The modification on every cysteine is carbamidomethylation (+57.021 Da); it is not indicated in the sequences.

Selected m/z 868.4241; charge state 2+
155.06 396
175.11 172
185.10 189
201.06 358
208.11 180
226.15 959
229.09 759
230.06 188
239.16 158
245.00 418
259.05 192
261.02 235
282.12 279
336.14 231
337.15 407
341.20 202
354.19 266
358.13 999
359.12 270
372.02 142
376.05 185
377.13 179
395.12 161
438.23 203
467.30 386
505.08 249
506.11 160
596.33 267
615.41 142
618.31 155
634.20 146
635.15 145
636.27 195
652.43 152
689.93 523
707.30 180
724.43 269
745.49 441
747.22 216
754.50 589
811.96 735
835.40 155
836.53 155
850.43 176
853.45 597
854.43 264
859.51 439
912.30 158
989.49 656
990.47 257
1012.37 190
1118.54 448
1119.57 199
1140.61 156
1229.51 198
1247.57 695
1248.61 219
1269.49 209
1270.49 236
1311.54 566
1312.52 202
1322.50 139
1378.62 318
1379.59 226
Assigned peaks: y1 = 155.06, y2 = 226.15, y3 = 354.19, y4 = 467.30, y5 = 596.33, y6 = 724.43, y7 = 853.45, y8 = 989.49, y9 = 1118.54, y10 = 1247.57, y11 = 1378.62, y11++ = 689.93, y12++ = 754.50, y13++ = 811.96, b2 = 229.09, b3 = 358.13, b5 = 618.31, b6 = 747.22, b8 = 1012.37, b9 = 1140.61, b10 = 1269.49, y2-H2O = 208.11, y3-H2O = 336.14, y3-NH3 = 337.15, y6-NH3 = 707.30, y7-H2O = 835.40, y10-H2O++ = 615.41, a2 = 201.06, p-H2O++ = 859.51, b3 isotope = 359.12, y7 isotope = 854.43, y8 isotope = 990.47, y9 isotope = 1119.57, y10 isotope = 1248.61, y11 isotope = 1379.59
Call: IDEMEEK(+8)EQELQAK(+8) (confidence 99%)
Chemical formula: C59[13C]12H118N14[15N]4O29S | Monoisotopic mass: 1734.8317 Da | Precursor error: +1.1 ppm | Protein: Sarcolemmal membrane-associated protein (SLMAP, Q14BN4) | Residues: 346-359 | Species: Homo sapiens | Observed mass: 1734.834 Da | Residues the ladder does not order: none

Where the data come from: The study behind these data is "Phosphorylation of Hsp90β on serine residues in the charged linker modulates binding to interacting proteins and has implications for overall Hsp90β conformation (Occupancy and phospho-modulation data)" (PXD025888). Species: Homo sapiens. Acquisition was done on Orbitrap Fusion. Low-resolution MS/MS; allow 0.5 m/z on fragment masses.